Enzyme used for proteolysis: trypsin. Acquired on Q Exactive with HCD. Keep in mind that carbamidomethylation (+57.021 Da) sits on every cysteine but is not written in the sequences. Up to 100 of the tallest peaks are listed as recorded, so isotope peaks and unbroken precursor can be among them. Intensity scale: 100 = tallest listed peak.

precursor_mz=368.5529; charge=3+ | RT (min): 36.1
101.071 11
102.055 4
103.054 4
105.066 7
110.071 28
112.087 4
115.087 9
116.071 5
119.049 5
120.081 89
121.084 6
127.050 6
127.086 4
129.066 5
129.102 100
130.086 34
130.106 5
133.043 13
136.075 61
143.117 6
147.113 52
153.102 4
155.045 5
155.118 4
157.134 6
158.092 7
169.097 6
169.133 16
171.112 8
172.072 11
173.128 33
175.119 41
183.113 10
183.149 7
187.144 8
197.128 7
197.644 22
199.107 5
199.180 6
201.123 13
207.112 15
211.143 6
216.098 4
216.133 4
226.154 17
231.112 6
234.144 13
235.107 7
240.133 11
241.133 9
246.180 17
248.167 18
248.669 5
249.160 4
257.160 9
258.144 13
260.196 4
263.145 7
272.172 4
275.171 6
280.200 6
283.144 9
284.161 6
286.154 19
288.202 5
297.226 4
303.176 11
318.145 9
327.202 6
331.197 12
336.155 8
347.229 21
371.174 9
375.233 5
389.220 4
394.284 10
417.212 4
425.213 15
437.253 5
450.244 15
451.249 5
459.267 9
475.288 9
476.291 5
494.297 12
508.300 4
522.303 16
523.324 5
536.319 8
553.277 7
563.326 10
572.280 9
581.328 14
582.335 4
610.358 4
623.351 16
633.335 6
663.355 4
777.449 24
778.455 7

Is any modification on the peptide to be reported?
No, none.

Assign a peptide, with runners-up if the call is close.
  TPKPVSFTVK | 99%

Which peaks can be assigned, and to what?
129.102: y(1)-H2O; 120.081: F immonium; 147.113: y(1); 130.086: y(1)-NH3; 777.449: y(7); 347.229: y(3); 246.180: y(2); 581.328: y(5); 494.297: y(4); 318.145: int(SFT-H2O); 171.112: a(2); 336.155: int(SFT); 778.455: y(7) M+1; 121.084: F immonium M+1; 327.202: b(3); 284.161: int(PVS); 523.324: b(5); 199.107: b(2); 130.106: y(1)-H2O M+1; 582.335: y(5) M+1; 610.358: b(6)

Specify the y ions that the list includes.
y1, y2, y3, y4, y5 and y7.

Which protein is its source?
Cathelicidin antimicrobial peptide (CAMP, P49913, Homo sapiens), residues 73 to 82.

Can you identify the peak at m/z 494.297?
The peak at m/z 494.297 comes from y(4), that is, the last 4 residues (FTVK), charge 1+.